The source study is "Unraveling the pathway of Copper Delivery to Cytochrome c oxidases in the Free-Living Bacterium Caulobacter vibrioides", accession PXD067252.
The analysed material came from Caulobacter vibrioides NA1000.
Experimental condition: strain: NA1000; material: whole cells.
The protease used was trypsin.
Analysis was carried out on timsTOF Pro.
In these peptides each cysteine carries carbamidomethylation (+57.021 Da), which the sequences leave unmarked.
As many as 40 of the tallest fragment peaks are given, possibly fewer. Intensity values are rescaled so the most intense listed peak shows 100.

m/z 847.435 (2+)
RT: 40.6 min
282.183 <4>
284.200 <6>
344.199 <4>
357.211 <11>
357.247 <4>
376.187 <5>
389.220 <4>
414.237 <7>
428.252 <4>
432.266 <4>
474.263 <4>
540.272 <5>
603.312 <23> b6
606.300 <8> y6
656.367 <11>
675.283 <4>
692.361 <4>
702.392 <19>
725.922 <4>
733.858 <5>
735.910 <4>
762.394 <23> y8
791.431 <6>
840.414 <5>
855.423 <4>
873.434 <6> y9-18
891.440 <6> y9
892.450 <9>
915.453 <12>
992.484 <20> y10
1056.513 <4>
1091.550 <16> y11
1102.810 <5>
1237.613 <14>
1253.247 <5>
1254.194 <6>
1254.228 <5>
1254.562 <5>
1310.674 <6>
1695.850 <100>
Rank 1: AALEAFVTEGVDAATTK
Posterior probability: 90%
PTMs: none | Chemical formula: C74H120N18O27 | Calculated mass: 1692.8570 Da | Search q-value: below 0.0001 | Residues whose order the peaks leave open: A1-F6, G10-V11, D12-K17